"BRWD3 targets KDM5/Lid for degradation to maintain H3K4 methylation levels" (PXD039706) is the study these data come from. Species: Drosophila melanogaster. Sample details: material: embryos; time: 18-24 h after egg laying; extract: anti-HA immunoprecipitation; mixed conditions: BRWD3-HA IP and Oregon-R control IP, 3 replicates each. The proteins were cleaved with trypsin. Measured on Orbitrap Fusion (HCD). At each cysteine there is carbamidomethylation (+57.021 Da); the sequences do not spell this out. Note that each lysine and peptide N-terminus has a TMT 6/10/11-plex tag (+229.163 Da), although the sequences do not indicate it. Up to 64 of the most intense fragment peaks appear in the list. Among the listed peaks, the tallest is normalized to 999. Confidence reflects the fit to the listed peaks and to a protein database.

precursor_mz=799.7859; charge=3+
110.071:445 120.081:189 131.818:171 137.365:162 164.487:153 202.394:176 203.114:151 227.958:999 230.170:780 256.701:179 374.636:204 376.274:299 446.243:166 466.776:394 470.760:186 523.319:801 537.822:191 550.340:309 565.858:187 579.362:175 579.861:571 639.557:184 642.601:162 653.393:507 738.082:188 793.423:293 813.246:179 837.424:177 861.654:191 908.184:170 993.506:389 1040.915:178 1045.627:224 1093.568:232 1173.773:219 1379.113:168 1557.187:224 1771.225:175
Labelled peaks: 376.274 is y1 | 550.340 is y3 | 793.423 is y5 | 993.506 is y7 | 446.243 is b2 | 466.776 is b4++ | 1045.627 is b5 | 523.319 is b5++ | 579.861 is b6++ | 653.393 is b7++ | 120.081 is Imm-F | 230.170 is intact tag
Proposed peptide: TDKEIIFVAEQDSSK - 99%
PTMs: only the fixed ones
Calculated mass: 2396.3407 Da
Error: -2.0 ppm
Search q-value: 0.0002
From protein: Dolichyl-diphosphooligosaccharide--protein glycosyltransferase subunit 2 (OstDelta, Q7K110)
Organism: Drosophila melanogaster
Precursor neutral mass: 2396.336 Da
Order not fixed by the main ion series: T1-D2, K3-E4, A9-E10, Q11-D12